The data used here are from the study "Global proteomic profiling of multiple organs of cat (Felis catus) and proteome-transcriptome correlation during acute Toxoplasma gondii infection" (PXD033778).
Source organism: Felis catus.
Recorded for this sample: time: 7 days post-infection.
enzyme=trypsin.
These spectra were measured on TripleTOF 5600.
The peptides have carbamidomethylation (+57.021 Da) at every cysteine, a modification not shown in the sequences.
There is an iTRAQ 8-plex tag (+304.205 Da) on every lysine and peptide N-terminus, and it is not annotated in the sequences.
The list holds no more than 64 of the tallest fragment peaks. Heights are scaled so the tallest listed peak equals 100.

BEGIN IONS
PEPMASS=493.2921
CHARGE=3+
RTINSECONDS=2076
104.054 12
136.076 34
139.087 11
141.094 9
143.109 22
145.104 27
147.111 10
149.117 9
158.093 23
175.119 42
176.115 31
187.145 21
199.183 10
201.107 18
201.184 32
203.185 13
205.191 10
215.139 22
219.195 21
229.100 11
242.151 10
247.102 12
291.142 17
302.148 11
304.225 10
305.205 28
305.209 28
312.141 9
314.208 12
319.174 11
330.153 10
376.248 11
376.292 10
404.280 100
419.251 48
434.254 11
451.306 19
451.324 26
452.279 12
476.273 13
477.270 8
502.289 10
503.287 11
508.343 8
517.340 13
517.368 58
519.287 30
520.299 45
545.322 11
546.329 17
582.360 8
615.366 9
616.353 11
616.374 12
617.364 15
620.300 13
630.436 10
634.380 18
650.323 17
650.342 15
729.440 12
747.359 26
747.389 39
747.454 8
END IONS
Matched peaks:
y1 +R 175.12
y3 +GS 319.17
y5 +TV 519.29
y6 +M 650.32
y7 +P 747.39
b1 +V 404.28
b2 +L 517.37
y1-NH3 158.09
y3-NH3 302.15
y4-NH3++ 201.11
a1 376.29
imm M 104.05
Proposed peptides:
1) VLLTPMTVGSR: 0.99
Elemental formula: C58[13C]7H116N17[15N]O18S
Share of listed intensity explained: 30%
Bonds covered: 7 of 10
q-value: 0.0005
From protein: Collagen type XII alpha 1 chain (COL12A1, A0ABI7XGY5)
Residues: 366-376
Precursor neutral mass: 1476.854 Da
Residues the ladder does not order: L3-T4, T7-V8, G9-S10